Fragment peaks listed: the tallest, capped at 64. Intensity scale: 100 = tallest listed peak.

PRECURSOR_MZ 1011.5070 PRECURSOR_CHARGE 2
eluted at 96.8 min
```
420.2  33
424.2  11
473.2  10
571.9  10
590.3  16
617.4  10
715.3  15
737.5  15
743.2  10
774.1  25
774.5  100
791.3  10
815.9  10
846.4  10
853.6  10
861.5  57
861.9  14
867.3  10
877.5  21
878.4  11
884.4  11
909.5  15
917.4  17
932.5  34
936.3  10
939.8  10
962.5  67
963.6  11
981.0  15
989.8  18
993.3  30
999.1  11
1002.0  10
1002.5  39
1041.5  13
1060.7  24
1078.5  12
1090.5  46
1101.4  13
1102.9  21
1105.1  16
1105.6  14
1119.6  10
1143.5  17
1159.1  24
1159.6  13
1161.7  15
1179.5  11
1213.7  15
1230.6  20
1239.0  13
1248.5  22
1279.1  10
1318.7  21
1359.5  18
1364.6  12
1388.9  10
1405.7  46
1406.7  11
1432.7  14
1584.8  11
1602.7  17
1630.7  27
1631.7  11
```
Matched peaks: 420.2 [y4], 590.3 [y6], 617.4 [b6], 774.5 [y8], 791.3 [a8], 861.5 [y9], 932.5 [b9], 962.5 [y10], 963.6 [y10 isotope], 1002.5 [parent-H2O++], 1060.7 [b10], 1090.5 [y11], 1143.5 [b11-H2O], 1161.7 [b11], 1230.6 [b12-H2O], 1248.5 [b12], 1318.7 [y13], 1405.7 [y14], 1406.7 [y14 isotope], 1432.7 [b14], 1584.8 [b16-H2O], 1602.7 [b16]
Candidate: IADFGLSDLQTSPSGLSGTR [90%]
Modified residues: none | Calculated mass: 2021.0065 Da | Cleavages seen: 8 of 19 | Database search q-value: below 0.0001 | Protein: Protein kinase domain-containing protein (AB1Y20_001470, A0AB34K9N7) | Residues: 224-243 | Species: Prymnesium parvum | Observed mass: 2020.999 Da | Residues the ladder does not order: I1-L6, D8-L9, P13-S14, G15-L16, S17-R20

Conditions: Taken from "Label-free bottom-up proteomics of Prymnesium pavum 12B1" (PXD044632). Organism: Prymnesium parvum. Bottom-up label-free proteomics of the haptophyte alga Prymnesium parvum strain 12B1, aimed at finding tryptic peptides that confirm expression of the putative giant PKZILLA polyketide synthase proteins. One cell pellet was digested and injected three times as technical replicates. Recorded for this sample: strain: 12B1; material: lyophilized cell pellet; extract: tryptic peptides (urea/SDS lysate). Cleavage enzyme: trypsin. Recorded with CID fragmentation (instrument: Orbitrap Fusion). Fragment tolerance: 0.5 m/z.